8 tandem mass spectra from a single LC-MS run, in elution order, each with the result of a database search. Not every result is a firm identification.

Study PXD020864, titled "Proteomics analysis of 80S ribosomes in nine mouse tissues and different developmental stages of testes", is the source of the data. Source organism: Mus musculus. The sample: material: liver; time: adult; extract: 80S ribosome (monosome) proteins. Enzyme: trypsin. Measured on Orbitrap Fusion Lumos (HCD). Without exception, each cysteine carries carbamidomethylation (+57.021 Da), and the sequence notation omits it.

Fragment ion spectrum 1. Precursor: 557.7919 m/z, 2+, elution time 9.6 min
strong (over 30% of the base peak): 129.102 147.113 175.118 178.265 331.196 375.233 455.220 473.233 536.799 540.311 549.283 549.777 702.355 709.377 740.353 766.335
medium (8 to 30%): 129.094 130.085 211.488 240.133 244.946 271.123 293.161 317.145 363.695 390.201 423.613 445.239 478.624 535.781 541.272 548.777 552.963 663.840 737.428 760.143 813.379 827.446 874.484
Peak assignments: -
Assignment: unassigned

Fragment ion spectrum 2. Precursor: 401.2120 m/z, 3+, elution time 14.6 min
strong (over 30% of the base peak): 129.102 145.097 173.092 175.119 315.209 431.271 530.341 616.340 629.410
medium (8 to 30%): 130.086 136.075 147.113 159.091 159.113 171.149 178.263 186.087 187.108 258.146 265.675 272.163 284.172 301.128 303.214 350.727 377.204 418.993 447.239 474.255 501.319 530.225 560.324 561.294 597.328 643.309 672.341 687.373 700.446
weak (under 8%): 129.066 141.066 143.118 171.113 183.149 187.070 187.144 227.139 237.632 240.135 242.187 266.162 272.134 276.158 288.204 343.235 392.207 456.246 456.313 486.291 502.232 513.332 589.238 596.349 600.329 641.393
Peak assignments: -
Assignment: no confident match

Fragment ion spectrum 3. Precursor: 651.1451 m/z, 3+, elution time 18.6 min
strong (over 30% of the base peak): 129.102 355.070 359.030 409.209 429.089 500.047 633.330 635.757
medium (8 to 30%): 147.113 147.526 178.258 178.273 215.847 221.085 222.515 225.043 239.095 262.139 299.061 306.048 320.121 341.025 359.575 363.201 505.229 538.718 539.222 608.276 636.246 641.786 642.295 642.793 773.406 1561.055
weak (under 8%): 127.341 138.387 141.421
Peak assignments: -
Assignment: unidentified

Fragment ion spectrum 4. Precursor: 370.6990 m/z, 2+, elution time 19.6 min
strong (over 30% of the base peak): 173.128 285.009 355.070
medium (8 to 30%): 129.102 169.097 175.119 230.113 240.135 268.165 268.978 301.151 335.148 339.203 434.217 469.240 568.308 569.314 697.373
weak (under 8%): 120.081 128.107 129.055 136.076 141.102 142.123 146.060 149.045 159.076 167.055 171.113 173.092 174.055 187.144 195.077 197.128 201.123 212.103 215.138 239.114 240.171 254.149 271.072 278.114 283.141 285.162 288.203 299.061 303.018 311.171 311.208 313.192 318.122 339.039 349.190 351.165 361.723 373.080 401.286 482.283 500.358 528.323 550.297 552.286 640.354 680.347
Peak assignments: -
Assignment: unidentified

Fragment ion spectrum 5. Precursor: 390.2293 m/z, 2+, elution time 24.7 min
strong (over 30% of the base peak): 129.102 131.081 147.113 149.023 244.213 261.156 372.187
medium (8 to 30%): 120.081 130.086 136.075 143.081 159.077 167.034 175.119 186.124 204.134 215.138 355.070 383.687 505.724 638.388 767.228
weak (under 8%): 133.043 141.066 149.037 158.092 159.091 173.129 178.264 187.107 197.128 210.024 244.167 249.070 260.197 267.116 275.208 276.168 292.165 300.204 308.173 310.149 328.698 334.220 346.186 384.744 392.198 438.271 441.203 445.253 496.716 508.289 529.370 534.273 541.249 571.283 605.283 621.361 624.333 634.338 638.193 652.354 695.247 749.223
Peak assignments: -
Assignment: not identified

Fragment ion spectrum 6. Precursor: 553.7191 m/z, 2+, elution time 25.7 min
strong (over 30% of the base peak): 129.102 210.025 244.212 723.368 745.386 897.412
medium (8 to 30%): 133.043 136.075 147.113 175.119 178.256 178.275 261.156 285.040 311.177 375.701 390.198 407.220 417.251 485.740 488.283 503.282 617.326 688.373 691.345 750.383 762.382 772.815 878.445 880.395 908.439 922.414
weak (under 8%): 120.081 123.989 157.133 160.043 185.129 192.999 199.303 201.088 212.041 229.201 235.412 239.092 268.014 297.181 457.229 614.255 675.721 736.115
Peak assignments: -
Assignment: no peptide assigned

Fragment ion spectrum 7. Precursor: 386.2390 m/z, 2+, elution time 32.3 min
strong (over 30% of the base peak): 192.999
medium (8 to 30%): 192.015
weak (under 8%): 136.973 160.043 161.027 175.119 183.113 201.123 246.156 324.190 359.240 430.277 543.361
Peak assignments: y1 +R 175.119, y2 +A 246.156, y3 +L 359.240, y4 +A 430.277, y5 +L 543.361, b3-18 324.190, a2 201.123
Assignment: EVLALAR
Probability: 95%
Matched intensity: 17%

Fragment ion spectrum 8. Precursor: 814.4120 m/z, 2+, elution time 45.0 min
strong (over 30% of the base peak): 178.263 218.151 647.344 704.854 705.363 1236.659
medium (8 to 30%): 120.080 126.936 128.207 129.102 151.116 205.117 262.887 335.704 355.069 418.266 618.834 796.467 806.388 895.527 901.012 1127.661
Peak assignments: -
Assignment: unknown